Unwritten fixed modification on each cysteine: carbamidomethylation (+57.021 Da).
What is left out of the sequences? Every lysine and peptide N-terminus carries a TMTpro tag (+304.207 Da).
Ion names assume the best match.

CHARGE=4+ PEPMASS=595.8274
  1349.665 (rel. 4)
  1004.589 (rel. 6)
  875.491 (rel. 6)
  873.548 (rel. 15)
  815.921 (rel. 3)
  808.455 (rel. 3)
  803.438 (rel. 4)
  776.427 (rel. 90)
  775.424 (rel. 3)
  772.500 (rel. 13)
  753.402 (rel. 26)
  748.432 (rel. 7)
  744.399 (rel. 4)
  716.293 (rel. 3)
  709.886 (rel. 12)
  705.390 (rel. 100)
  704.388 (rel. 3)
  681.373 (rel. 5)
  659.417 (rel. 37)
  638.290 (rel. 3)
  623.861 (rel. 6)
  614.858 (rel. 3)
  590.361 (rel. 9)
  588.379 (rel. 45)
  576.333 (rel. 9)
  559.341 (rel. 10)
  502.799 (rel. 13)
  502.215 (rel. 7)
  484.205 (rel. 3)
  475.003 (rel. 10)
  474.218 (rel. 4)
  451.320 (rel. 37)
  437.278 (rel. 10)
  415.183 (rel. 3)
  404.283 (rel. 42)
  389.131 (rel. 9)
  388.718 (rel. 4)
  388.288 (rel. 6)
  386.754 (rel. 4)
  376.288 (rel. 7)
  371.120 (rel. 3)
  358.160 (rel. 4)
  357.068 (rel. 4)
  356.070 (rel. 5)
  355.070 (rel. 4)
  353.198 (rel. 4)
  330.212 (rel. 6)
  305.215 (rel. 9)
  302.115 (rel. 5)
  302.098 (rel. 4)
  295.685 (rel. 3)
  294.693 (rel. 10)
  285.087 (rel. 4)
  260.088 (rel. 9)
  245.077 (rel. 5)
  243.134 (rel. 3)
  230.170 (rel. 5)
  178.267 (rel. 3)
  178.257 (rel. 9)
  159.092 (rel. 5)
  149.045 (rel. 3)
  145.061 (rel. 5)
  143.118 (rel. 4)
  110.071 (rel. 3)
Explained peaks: 451.320 (y1), 588.379 (y2), 294.693 (y2++), 659.417 (y3), 330.212 (y3++), 772.500 (y4), 386.754 (y4++), 873.548 (y5), 437.278 (y5++), 1004.589 (y6), 502.799 (y6++), 559.341 (y7++), 623.861 (y8++), 681.373 (y9++), 709.886 (y10++), 753.402 (y11++), 404.283 (b1), 590.361 (b2), 705.390 (b3), 776.427 (b4), 875.491 (b5), 614.858 (y8-H2O++), 744.399 (y11-H2O++), 376.288 (a1), 748.432 (a4), 145.061 (internal-SG), 243.134 (internal-EL), 245.077 (internal-DE), 260.088 (internal-SGD), 302.098 (internal-GDE), 302.115 (internal-WD), 358.160 (internal-DEL), 389.131 (internal-SGDE), 415.183 (internal-GDEL), 110.071 (immonium H), 159.092 (immonium W), 305.215 (tag ion)
Candidates:
- VWDAVSGDELMTLAHK (prob. 99%)
Modifications: only the fixed ones
Elemental formula: C94[13C]14H172N22[15N]4O31S
Error: +2.2 ppm
Bond coverage: 15 of 15
Taxon: Mus musculus
Residues whose order the peaks leave open: none

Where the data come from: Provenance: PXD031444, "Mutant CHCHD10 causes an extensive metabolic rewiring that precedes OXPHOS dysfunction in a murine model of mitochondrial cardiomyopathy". The sample was obtained from Mus musculus. The enzyme used for digestion was trypsin. The peptide ions were fragmented by HCD; the mass spectrometer was Orbitrap Fusion Lumos.